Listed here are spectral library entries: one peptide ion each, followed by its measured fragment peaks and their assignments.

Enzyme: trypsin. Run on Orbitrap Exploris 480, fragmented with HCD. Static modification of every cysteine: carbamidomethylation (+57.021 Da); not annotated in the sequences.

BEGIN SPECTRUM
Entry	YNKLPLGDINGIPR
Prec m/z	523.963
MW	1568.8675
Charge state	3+
m/z | intensity | Ion
---: | ---: | ---:
1051.594 | 0.140 | y10+
934.499 | 0.208 | 
901.478 | 0.309 | b8+
863.469 | 0.348 | 
862.466 | 0.131 | 
841.452 | 0.246 | y8+
835.402 | 0.335 | 
833.455 | 0.900 | 
832.453 | 0.433 | 
788.412 | 0.188 | 
669.405 | 0.134 | y6+
575.316 | 0.150 | 
567.288 | 0.140 | 
556.320 | 1.000 | y5+
539.293 | 0.153 | y5-NH3+
526.298 | 0.109 | y10++
519.293 | 0.327 | b4+
515.771 | 0.125 | 
501.281 | 0.113 | b4-H2O+
451.243 | 0.094 | b8++
442.278 | 0.496 | y4+
428.289 | 0.124 | 
406.209 | 0.108 | b3+
383.191 | 0.142 | internal PLGD
300.155 | 0.108 | 
278.114 | 0.108 | b2+
272.172 | 0.359 | y2+
255.145 | 0.175 | y2-NH3+
233.165 | 0.111 | 
215.139 | 0.255 | 
201.123 | 0.121 | 
187.144 | 0.965 | 
185.165 | 0.270 | 
185.129 | 0.195 | 
183.149 | 0.106 | 
175.119 | 0.137 | y1+
157.134 | 0.295 | 
136.076 | 0.744 | imm(Y)
129.102 | 0.261 | 
120.081 | 0.148 | 
END SPECTRUM
Probability correct: 0.99

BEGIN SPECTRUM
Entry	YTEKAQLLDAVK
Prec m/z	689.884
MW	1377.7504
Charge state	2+
m/z | intensity | Ion
---: | ---: | ---:
1154.474 | 0.657 | 
1114.648 | 0.207 | y10+
1094.528 | 0.164 | 
1053.421 | 0.161 | 
985.612 | 0.199 | y9+
981.445 | 0.624 | 
980.444 | 0.239 | 
857.509 | 0.559 | y8+
823.371 | 0.200 | 
818.384 | 0.159 | 
786.475 | 0.194 | y7+
681.807 | 0.194 | 
681.401 | 0.299 | 
680.876 | 0.335 | precursor-H2O++
673.299 | 0.160 | 
672.773 | 0.285 | 
633.258 | 0.290 | 
626.335 | 0.418 | 
608.353 | 0.255 | y11++
571.286 | 0.196 | 
493.307 | 0.177 | y9++
488.254 | 0.317 | 
317.218 | 0.200 | y3+
294.182 | 0.207 | 
285.156 | 0.377 | 
265.118 | 0.185 | b2+
247.108 | 0.220 | b2-H2O+
244.165 | 0.191 | 
240.134 | 0.296 | 
237.123 | 0.231 | a2+
226.119 | 0.617 | 
198.123 | 0.246 | 
172.072 | 0.250 | 
147.113 | 0.831 | y1+
136.076 | 0.386 | imm(Y)
130.086 | 0.349 | y1-NH3+
129.102 | 1.000 | y1-H2O+
120.081 | 0.202 | 
115.087 | 0.333 | 
110.071 | 0.168 | 
END SPECTRUM
Probability correct: 0.99

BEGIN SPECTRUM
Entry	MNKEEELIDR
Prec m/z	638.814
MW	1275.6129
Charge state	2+
m/z | intensity | Ion
---: | ---: | ---:
1145.579 | 0.135 | y9+
1076.499 | 0.086 | 
1031.536 | 0.402 | y8+
977.417 | 0.085 | 
962.480 | 0.093 | 
933.446 | 0.094 | 
903.441 | 1.000 | y7+
885.432 | 0.103 | y7-H2O+
861.430 | 0.116 | 
848.381 | 0.083 | 
847.403 | 0.103 | 
846.414 | 0.198 | 
774.398 | 0.631 | y6+
734.332 | 0.177 | 
733.329 | 0.132 | 
645.357 | 0.207 | y5+
630.297 | 0.781 | precursor-NH3++
629.800 | 0.202 | 
629.290 | 0.182 | 
621.291 | 0.172 | 
597.292 | 0.118 | 
578.778 | 0.187 | 
573.293 | 0.365 | y9++
564.780 | 0.084 | y9-NH3++
517.257 | 0.121 | 
516.266 | 0.542 | y8++
503.228 | 0.153 | b4+
403.229 | 0.096 | y3+
357.159 | 0.089 | b3-NH3+
290.145 | 0.093 | y2+
272.124 | 0.117 | 
246.090 | 0.193 | b2+
243.145 | 0.123 | internal NK
226.118 | 0.171 | 
201.087 | 0.125 | 
200.103 | 0.101 | 
175.119 | 0.331 | y1+
147.113 | 0.082 | 
129.102 | 0.651 | 
104.053 | 0.392 | imm(M)
END SPECTRUM
Probability correct: 0.99